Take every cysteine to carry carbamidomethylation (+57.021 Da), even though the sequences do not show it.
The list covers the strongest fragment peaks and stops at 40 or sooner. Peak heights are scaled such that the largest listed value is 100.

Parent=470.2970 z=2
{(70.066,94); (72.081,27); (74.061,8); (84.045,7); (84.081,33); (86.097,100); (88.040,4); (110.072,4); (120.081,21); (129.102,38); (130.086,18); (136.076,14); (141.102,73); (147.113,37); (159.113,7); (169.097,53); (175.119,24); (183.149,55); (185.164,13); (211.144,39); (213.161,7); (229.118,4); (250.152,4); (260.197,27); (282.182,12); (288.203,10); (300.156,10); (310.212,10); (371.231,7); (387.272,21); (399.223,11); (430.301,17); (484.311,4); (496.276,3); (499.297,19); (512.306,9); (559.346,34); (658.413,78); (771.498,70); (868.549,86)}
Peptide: APLVEGILK
Chance of being right: 99%
Mods: none; Monoisotopic mass: 938.5801 Da; Mass error: -0.7 ppm; Explained intensity: 86%; Bond coverage: 7 of 8; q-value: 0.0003; Taxon: Verticillium dahliae
Identified fragments: 70.066 = imm. P, 72.081 = imm. V, 84.045 = imm. E-H2O, 84.081 = imm. K-NH3, 86.097 = imm. L/I, 129.102 = y1-H2O, 130.086 = y1-NH3, 141.102 = a2, 147.113 = y1, 169.097 = b2, 183.149 = internal PL-CO, 185.164 = internal LV-CO, 211.144 = internal PL, 213.161 = internal LV, 229.118 = internal VE, 260.197 = y2, 282.182 = b3, 300.156 = internal EGI, 310.212 = internal PLV, 399.223 = internal LVEG, 430.301 = y4, 496.276 = internal PLVEG, 559.346 = y5, 658.413 = y6, 771.498 = y7, 868.549 = y8

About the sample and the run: organism=Verticillium dahliae JR2. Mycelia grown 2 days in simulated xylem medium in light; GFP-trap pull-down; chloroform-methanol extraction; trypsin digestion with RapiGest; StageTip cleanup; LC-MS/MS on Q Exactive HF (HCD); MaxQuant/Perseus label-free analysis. Sample conditions: strain: JR2; material: mycelium; medium: simulated xylem medium; time: 2 days; extract: GFP pull-down eluate. Digestion was done with trypsin. Instrument: Q Exactive HF. The peak lists were processed by MaxQuant, which moves fragments of known charge to their 1+ m/z.